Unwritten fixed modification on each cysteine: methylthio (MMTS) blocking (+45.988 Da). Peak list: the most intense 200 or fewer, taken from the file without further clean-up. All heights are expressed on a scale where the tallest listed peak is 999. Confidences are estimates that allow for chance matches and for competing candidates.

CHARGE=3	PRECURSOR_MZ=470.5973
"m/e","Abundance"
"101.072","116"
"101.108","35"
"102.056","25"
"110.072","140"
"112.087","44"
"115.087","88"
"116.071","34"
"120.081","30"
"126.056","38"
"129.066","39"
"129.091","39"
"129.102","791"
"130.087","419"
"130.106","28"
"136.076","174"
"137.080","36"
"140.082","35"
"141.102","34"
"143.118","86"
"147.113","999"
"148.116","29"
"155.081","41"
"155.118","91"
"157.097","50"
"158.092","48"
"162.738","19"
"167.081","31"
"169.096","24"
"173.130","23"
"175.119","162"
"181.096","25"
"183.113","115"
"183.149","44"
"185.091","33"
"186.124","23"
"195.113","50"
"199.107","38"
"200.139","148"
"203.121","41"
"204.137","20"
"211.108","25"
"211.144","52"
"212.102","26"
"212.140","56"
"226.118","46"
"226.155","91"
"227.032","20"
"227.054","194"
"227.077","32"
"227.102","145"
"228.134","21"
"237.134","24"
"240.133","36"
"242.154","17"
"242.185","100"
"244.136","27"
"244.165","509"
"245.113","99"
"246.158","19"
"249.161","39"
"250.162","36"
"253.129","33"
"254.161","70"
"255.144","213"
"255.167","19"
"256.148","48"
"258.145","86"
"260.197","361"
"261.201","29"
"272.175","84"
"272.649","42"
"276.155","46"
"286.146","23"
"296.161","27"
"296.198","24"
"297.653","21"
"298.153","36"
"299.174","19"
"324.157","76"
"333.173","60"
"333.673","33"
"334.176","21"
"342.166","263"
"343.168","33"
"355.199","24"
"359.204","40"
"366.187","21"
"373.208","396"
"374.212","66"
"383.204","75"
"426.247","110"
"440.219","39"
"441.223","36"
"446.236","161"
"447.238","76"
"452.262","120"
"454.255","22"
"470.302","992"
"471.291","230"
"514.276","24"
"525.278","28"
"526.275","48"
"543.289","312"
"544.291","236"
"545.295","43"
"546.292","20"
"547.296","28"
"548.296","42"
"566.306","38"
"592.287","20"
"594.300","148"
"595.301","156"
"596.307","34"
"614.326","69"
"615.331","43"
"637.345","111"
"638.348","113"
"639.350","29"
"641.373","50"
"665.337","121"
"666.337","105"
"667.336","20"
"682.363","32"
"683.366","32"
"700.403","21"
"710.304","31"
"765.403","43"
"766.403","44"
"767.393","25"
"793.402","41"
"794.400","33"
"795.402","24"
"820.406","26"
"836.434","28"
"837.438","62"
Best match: QQHLSALEKDIK
Confidence in the match: 55%
Matched peaks: 101.072 a(1), 101.108 immonium K, 102.056 immonium E, 110.072 immonium H, 129.102 y(1)-18, 130.087 y(1)-17, 130.106 y(1)-18 M+1, 147.113 y(1), 148.116 y(1) M+1, 242.185 y(2)-18, 260.197 y(2), 261.201 y(2) M+1, 297.653 b(5)^2, 333.173 b(6)^2, 333.673 b(6)^2 M+1, 334.176 b(6)^2 M+2, 366.187 a(3), 452.262 y(8)^2, 566.306 a(5), 594.300 b(5), 637.345 a(6), 665.337 b(6), 666.337 b(6) M+1, 667.336 b(6) M+2

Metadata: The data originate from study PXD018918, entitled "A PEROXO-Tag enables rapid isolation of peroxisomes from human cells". Origin (species): Homo sapiens. Digestion was done with trypsin. The measurements were made on Q Exactive HF-X.